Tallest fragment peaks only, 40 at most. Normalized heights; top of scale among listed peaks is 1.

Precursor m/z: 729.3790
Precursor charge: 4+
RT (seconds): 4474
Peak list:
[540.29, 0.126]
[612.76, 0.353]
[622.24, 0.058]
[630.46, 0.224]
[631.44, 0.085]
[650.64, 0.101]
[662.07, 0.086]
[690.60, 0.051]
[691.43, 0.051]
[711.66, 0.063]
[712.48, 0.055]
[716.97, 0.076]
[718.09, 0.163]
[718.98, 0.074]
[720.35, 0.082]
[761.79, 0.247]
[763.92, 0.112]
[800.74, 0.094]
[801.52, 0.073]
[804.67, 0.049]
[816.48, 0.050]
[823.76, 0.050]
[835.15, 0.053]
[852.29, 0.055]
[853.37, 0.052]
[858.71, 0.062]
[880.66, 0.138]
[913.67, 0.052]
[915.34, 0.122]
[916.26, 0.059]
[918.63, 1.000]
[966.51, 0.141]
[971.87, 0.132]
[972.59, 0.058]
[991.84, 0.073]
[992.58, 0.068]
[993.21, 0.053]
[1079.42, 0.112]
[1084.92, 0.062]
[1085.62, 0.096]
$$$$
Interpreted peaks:
y18^2	918.63
y18^3	612.76
y19^3	650.64
y22^3	763.92
y26^3	880.66
b11 or y21-18^2	1079.42
What it could be: {"AGFPPGVINILPGPGSSIGQAMSEHPDIR": "60%", "another sequence or form": "40%"}
Neutral mass: 2913.487 Da

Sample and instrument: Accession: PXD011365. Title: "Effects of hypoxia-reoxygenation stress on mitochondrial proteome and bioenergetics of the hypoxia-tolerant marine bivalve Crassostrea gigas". The sample is from Magallana gigas. The sample: material: gill mitochondria. Proteolysis was carried out with trypsin. The spectra were recorded with CID fragmentation. Fragment m/z values are accurate only to about 0.5.